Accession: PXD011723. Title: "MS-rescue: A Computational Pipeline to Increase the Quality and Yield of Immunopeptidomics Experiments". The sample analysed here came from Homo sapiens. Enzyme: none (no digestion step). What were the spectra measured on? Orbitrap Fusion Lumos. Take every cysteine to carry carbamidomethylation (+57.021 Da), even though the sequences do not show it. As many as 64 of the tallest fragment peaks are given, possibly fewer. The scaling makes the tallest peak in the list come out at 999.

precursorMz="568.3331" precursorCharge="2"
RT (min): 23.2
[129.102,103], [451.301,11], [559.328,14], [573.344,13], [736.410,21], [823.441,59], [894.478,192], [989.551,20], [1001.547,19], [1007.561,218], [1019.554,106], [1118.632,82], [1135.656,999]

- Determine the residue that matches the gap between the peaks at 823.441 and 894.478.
  A gap of 71.037 fits alanine (A), residue mass 71.037.

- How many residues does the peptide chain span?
  10 amino acid residues.

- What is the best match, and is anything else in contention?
  KLASYQAARK
Probability: 0.99

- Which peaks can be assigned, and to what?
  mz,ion
1135.656,parent+
1007.561,y9+
894.478,y8+
129.102,y1-H2O+
823.441,y7+
736.410,y6+
989.551,b9+
559.328,parent-H2O++
573.344,y5+